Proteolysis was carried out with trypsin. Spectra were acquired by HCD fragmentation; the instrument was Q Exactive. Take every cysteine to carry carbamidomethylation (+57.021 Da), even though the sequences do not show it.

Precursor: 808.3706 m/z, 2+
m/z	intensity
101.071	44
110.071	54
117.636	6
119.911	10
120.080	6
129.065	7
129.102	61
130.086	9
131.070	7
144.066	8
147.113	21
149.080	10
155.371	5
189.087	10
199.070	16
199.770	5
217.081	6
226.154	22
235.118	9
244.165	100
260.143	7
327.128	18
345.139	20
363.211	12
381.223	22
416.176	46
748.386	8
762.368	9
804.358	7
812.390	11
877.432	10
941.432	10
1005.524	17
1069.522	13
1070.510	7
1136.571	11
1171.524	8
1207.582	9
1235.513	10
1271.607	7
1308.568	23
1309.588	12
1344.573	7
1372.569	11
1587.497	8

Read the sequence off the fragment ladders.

The precursor appears at m/z 808.3706 with charge 2+; its neutral mass is 1614.727 Da.

y fragments, read from the C-terminus, starting with one water and one proton (19.018):
y1 147.113: +128.095 = K
y2 244.165: +97.052 = P
y3 381.223: +137.058 = H
y? 812.390: +431.167 = a gap of unknown composition
y? 941.432: +129.042 = E
y? 1069.522: +128.090 = K
y? 1271.607: +202.085 = a mass that would fit A + M, or T + T
From the last y ion up to MH+: 344.13 = a gap of unknown composition

b fragments, read from the N-terminus, starting with one proton (1.007):
b2 217.081: +216.074 = a mass that would fit D + T, or E + S
b3 345.139: +128.058 = Q
b4 416.176: +71.037 = A
b? 804.358: +388.182 = a gap of unknown composition
b? 1235.513: +431.155 = a gap of unknown composition
b? 1372.569: +137.056 = H
Last b ion to MH+ minus water: 225.15 = a mass that would fit K + P

Across the two ladders, b 416.176 to the complement of y 1069.522: 131.04 = M

Reading, N- to C-terminus: {216.074}QAMKE{431.155}HPK (unresolved stretches are given as masses).

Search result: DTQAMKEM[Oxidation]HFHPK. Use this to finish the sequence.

Gap 216.074 -> DT (216.075)
Gap 431.155 -> M[Oxidation]HF (431.163)
Calculated mass 1614.728 Da; observed 1614.727 Da.

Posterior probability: 99%
Interpreted peaks: 101.071 = imm Q | 110.071 = imm H | 120.080 = imm F | 129.102 = y1-H2O | 130.086 = y1-NH3 | 147.113 = y1 | 189.087 = a2 | 199.070 = b2-H2O | 217.081 = b2 | 226.154 = y2-H2O | 235.118 = internal HP | 244.165 = y2 | 260.143 = internal MK | 327.128 = b3-H2O | 345.139 = b3 | 363.211 = y3-H2O | 381.223 = y3 | 416.176 = b4 | 748.386 = y6-CH4SO | 804.358 = b7 | 812.390 = y6 | 877.432 = y7-CH4SO | 941.432 = y7 | 1005.524 = y8-CH4SO | 1069.522 = y8 | 1136.571 = y9-CH4SO | 1171.524 = b10-CH4SO | 1235.513 = b10 | 1271.607 = y10 | 1308.568 = b11-CH4SO | 1344.573 = a11 | 1372.569 = b11